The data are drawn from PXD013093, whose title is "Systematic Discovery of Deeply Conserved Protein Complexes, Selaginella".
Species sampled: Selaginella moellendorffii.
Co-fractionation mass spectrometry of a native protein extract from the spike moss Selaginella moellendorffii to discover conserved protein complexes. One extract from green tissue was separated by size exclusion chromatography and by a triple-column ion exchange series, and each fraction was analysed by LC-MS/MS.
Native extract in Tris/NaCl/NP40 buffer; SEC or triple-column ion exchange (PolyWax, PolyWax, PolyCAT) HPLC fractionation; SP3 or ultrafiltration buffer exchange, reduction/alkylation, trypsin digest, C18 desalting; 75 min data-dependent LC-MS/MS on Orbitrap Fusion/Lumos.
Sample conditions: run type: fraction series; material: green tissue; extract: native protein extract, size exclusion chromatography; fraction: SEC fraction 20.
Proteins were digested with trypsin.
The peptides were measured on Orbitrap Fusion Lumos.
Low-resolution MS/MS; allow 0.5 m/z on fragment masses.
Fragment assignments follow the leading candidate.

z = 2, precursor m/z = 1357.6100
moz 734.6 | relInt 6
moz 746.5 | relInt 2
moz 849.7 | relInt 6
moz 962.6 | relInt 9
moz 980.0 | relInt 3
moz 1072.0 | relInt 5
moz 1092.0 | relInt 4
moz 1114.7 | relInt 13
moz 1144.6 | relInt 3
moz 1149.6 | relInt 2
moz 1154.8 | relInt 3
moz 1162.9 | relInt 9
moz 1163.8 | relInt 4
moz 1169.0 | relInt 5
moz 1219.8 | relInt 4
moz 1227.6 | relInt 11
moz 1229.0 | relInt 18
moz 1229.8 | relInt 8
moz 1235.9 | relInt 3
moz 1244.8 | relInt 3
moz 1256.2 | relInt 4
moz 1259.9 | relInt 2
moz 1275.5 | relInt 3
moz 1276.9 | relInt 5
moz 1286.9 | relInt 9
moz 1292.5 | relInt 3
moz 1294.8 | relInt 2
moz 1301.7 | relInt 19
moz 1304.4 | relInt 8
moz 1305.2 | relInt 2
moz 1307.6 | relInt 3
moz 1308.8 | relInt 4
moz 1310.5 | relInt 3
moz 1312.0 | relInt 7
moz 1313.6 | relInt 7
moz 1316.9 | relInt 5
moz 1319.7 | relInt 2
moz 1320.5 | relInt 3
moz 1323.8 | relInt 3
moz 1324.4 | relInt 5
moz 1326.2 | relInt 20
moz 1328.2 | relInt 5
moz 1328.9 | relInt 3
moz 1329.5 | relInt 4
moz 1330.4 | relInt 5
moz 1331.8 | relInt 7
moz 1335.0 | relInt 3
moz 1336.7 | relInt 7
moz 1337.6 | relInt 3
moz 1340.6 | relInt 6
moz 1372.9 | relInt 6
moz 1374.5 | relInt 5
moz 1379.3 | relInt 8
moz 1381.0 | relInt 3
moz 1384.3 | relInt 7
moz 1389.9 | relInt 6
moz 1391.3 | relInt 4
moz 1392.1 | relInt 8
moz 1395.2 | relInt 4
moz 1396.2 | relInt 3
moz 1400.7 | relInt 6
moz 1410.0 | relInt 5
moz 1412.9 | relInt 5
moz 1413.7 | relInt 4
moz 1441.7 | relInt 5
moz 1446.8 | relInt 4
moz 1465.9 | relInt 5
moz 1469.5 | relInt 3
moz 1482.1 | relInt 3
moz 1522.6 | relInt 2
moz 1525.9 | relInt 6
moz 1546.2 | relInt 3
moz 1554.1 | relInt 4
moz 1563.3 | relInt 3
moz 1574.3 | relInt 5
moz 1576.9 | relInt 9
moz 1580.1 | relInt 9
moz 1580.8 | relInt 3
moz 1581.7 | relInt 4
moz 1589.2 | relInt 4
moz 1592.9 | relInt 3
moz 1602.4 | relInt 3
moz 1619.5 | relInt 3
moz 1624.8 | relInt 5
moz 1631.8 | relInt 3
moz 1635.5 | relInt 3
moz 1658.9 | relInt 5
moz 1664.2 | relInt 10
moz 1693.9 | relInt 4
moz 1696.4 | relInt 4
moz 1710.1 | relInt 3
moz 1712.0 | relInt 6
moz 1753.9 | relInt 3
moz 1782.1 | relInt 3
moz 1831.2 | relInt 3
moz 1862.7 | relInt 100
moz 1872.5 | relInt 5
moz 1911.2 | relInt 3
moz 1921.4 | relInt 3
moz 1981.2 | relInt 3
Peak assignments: y6 734.6; y7 849.7; y8 962.6; y9 1092.0; y10 1162.9; y10+i 1163.8; b15 1323.8; y14 1576.9; y15 1664.2; b21 1981.2
Possible sequences: {"IGM[+15.9949]GGGAASSM[+15.9949]VSGQNDAELDFNAVQR": 0.90}
Modified residues: oxidation on M3 and oxidation on M11
Molecular formula: C109H176N34O43S2
Explained intensity: 10%
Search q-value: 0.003
Order not shown by the fragments: I1-V12, G14-Q15, N16-D17, F22-R27